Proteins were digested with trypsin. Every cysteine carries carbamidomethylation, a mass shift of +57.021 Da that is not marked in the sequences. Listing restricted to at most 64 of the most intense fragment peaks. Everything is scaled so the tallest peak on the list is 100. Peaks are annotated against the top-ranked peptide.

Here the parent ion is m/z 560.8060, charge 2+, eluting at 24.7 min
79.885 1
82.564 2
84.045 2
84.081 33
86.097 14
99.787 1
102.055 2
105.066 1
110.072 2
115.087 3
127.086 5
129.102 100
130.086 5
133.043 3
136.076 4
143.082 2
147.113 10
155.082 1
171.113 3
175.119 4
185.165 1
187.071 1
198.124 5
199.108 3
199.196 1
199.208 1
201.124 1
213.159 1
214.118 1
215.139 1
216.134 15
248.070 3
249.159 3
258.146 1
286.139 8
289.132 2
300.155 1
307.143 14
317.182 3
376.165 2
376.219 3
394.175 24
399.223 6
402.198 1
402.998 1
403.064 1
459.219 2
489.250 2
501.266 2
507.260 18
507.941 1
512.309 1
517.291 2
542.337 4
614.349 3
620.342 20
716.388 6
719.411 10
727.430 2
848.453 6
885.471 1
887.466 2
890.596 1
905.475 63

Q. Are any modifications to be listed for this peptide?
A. No.

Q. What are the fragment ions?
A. imm E-H2O at 84.045, imm K-NH3 at 84.081, imm L/I at 86.097, imm E at 102.055, y1-H2O at 129.102, y1-NH3 at 130.086, imm C(cam) at 133.043, y1 at 147.113, int. VI-CO at 185.165, int. GE at 187.071, b2-H2O at 198.124, b2-NH3 at 199.108, int. LS at 201.124, int. VI at 213.159, b2 at 216.134, int. SC at 248.070, int. GEV at 286.139, y2-H2O at 289.132, y2 at 307.143, y3-H2O at 376.165, y3 at 394.175, b8-NH3++ at 399.223, b4 at 402.198, y4-H2O at 489.250, b5 at 501.266, y4 at 507.260, y9++ at 517.291, b6 at 614.349, y5 at 620.342, y6 at 719.411, b7 at 727.430, y7 at 848.453, y8-H2O at 887.466, y8 at 905.475

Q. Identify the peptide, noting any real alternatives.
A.
1. SKGEVILSCK, 99%

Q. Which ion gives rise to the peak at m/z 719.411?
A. The signal at m/z 719.411 is annotated y6: the last 6 residues (VILSCK), charge 1+.

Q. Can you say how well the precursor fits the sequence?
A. The error is +1.5 ppm relative to the theoretical m/z of 560.8052.